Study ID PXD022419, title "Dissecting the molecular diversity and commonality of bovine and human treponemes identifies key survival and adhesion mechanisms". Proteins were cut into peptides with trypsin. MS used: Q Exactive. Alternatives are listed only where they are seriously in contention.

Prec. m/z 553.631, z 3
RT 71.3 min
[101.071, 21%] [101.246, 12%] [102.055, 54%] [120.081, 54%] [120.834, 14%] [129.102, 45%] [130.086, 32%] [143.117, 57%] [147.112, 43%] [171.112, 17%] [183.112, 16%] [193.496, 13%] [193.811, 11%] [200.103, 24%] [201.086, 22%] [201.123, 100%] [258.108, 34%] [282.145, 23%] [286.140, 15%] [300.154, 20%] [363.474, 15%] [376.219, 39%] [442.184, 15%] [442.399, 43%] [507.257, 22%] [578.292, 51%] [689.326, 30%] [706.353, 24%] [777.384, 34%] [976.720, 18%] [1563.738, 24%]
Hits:
- EVAEGIGIIAQAMGATK [0.90]
Elemental formula: C71H123N19O24S; Calculated mass: 1657.8709 Da; Explained intensity: 74%; Source protein: 4Fe-4S ferredoxin-type domain-containing protein (HMPREF9195_00940, A0AA87TF56); Neutral mass: 1657.871 Da
Peak identities: imm. Q = 101.071 | a1 = 102.055 | y1-H2O = 129.102 | y1-NH3 = 130.086 | VA-CO internal = 143.117 | y1 = 147.112 | VA internal = 171.112 | AQ internal = 200.103 | AE internal = 201.086 | a2 = 201.123 | AEG internal = 258.108 | b3-H2O = 282.145 | b3 = 300.154 | y4 = 376.219 | y5 = 507.257 | y6 = 578.292 | y7-NH3 = 689.326 | y7 = 706.353 | y8 = 777.384